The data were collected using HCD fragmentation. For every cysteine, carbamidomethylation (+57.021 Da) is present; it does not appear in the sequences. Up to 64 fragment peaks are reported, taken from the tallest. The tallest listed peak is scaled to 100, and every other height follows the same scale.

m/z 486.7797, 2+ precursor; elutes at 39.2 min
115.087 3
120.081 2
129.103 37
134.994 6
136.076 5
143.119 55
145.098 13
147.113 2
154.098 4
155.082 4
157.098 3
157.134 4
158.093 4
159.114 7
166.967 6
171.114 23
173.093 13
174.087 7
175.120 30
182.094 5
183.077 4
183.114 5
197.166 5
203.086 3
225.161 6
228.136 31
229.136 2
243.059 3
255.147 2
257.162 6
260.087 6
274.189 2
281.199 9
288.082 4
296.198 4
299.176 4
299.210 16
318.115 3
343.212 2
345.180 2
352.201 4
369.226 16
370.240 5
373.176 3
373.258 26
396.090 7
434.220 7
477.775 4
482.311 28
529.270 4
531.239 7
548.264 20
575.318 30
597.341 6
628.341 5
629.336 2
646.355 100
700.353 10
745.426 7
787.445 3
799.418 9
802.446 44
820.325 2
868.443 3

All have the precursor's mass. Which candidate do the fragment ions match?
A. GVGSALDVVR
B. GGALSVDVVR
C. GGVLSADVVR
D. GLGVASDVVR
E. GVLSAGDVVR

D, peptide GLGVASDVVR. Count of matched b and y ions: 4 for A, 4 for B, 4 for C, 9 for D and 4 for E.

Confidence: 99%
Ions assigned:
| m/z | ion |
|---|---|
| 129.10 | int. GV-CO |
| 143.12 | a2 |
| 157.10 | int. GV |
| 158.09 | y1-NH3 |
| 171.11 | b2 |
| 175.12 | y1 |
| 228.14 | b3 |
| 257.16 | y2-NH3 |
| 274.19 | y2 |
| 373.18 | int. VASD |
| 373.26 | y3 |
| 477.78 | parent-H2O²⁺ |
| 575.32 | y5 |
| 628.34 | y6-H2O |
| 646.36 | y6 |
| 745.43 | y7 |
| 802.45 | y8 |